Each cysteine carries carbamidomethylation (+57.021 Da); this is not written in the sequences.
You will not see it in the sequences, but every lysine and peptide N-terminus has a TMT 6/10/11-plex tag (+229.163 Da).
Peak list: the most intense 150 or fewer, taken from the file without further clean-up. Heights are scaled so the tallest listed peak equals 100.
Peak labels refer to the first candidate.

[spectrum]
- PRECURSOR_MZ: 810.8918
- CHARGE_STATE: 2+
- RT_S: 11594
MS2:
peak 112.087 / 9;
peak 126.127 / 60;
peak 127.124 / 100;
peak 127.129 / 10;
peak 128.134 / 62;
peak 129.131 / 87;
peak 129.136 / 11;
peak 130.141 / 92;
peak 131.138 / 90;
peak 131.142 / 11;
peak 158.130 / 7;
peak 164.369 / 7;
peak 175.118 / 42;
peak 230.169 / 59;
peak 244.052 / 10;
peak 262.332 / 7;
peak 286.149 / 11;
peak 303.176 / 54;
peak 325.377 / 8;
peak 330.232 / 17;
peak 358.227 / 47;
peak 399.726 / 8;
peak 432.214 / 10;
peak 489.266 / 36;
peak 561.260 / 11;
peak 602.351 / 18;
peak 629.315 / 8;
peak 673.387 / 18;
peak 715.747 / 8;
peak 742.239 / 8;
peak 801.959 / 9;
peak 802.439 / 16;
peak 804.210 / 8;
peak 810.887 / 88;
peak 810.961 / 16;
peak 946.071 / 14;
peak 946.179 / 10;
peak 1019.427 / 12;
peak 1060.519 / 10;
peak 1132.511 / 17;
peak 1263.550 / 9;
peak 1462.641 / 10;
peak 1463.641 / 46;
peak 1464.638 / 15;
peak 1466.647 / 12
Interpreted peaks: 112.087 (immonium R-NH3), 126.127 (reporter ion), 127.124 (reporter ion), 127.129 (reporter ion), 128.134 (reporter ion), 129.131 (reporter ion), 129.136 (reporter ion), 130.141 (reporter ion), 131.138 (reporter ion), 131.142 (reporter ion), 175.118 (y1), 230.169 (intact tag), 286.149 (y2-NH3), 303.176 (y2), 330.232 (a1), 358.227 (b1), 432.214 (y3), 489.266 (b2), 561.260 (y4), 602.351 (b3), 673.387 (b4), 810.887 (p^2), 1019.427 (y8), 1060.519 (b7), 1132.511 (y9), 1263.550 (y10)
Call: QMLAEEEEEQR (prob. 0.99)
Formula: C63[13C]4H110N17[15N]O26S
Error: +1.6 ppm
Share of listed intensity explained: 81%
Bonds covered: 8 of 10
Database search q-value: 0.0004
Precursor neutral mass: 1619.769 Da
Residues whose order the peaks leave open: none

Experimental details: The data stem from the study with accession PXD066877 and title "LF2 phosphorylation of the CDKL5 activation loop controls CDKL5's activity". Organism(s): Chlamydomonas reinhardtii. Conditions of this sample: method: TMT 6-plex, Q Exactive Plus. The digest was prepared with trypsin. Precursor fragmentation: HCD.